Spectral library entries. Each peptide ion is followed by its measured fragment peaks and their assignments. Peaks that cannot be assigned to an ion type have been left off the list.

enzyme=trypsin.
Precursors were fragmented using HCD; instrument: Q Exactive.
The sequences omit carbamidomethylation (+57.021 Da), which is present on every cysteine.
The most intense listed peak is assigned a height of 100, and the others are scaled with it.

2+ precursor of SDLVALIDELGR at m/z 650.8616
[102.055,10] immonium E
[143.118,4] int VA-CO
[157.133,4] int AL-CO
[171.112,6] int VA
[175.071,3] a2
[175.119,12] y1
[185.129,5] int AL
[185.165,10] int LV-CO
[201.123,4] int DL-CO
[203.066,14] b2
[213.159,8] int LV
[215.139,28] int EL-CO
[225.124,5] int EL-H2O
[229.118,4] int DL
[232.140,9] y2
[243.133,7] int EL
[284.197,6] int LVA
[288.156,6] a3
[316.150,75] b3
[345.224,8] y3
[387.225,6] a4
[397.207,3] b4-H2O
[415.219,16] b4
[458.262,5] a5
[468.246,7] b5-H2O
[474.267,17] y4
[486.255,17] b5
[581.329,3] b6-H2O
[589.293,33] y5
[599.341,8] b6
[702.377,52] y6
[815.461,49] y7
[886.497,100] y8
[985.566,25] y9
P(correct): 99%

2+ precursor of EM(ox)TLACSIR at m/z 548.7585
[84.045,19] immonium E-H2O
[86.097,100] immonium L/I
[102.055,11] a1
[175.119,21] y1
[213.087,27] b2-CH4SO
[259.074,15] b2-H2O
[277.085,6] b2
[360.121,18] b3-H2O
[375.235,8] y3
[473.207,5] b4-H2O
[535.264,20] y4
[606.302,48] y5
[719.386,13] y6
[820.433,21] y7
P(correct): 99%

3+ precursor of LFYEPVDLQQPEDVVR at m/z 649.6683
[136.075,6] immonium Y
[169.133,6] int PV-CO
[175.118,11] y1
[197.128,7] int PV
[201.123,6] int DL-CO
[229.117,6] int DL
[233.164,21] a2
[242.149,5] int LQ
[257.125,4] int QQ
[261.159,19] b2
[274.186,4] y2
[293.113,9] int YE
[312.155,17] int PVD
[357.692,21] y6(2+)
[373.254,7] y3
[412.716,7] y7-H2O(2+)
[413.213,3] y7-NH3(2+)
[424.223,4] b3
[425.236,7] int PVDL
[441.198,4] int EPVD
[488.282,11] y4
[525.268,4] a4
[553.265,13] b4
[617.325,8] y5
[681.354,7] int PVDLQQ
[689.356,3] y12-NH3(2+)
[697.863,6] y12(2+)
[698.364,6] y12(2+) 13C
[714.377,100] y6
[749.386,4] b6
[824.430,4] y7-H2O
[825.408,12] y7-NH3
[842.435,19] y7
[864.412,14] b7
[953.474,5] y8-NH3
[970.492,6] y8
[977.501,4] b8
[1198.600,4] y10
P(correct): 99%

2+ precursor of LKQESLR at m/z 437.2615
[84.045,11] immonium E-H2O
[84.081,44] immonium K-NH3
[86.097,77] immonium L/I
[101.071,18] immonium Q
[102.055,10] immonium E
[129.112,3] immonium R
[158.092,6] y1-NH3
[173.128,18] int SL-CO
[175.119,40] y1
[201.123,7] int SL
[217.081,9] int ES
[225.159,5] b2-NH3
[242.186,22] b2
[307.665,7] y5-H2O(2+)
[370.244,9] b3
[372.206,12] y6-NH3(2+)
[375.233,11] y3
[380.719,66] y6(2+)
[486.265,6] y4-H2O
[504.278,24] y4
[614.324,10] y5-H2O
[615.313,12] y5-NH3
[632.335,100] y5
[760.424,3] y6
P(correct): 99%